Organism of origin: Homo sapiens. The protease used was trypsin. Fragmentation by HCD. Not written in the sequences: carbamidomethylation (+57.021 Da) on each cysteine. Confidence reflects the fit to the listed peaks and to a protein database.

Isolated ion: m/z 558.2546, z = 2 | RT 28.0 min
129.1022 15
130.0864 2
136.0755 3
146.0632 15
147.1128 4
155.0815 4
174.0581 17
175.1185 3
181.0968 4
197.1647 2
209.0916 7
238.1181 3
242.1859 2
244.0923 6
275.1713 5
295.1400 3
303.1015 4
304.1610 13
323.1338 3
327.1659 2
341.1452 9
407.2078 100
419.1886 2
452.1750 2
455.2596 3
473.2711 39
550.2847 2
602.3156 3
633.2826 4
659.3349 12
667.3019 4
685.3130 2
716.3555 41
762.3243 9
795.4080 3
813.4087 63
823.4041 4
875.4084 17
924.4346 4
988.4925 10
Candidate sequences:
1) (ac)-MEPGGEPTGAK - very strong
Chemical formula: C46H74N12O18S | Precursor error: -1.6 ppm | Protein match: Zinc finger protein 696 (ZNF696, Q9H7X3) | Measured neutral mass: 1114.495 Da
Fragment matches: y1-H2O = 129.10 | y1-NH3 = 130.09 | a1 = 146.06 | y1 = 147.11 | internal-PG = 155.08 | b1 = 174.06 | internal-GGE = 244.09 | y3 = 275.17 | b2 = 303.10 | internal-PTGA = 327.17 | internal-EPGG = 341.15 | y9(2+) = 407.21 | y5-H2O = 455.26 | y5 = 473.27 | y6 = 602.32 | y7 = 659.33 | y8 = 716.36 | y9 = 813.41 | y10-H2O = 924.43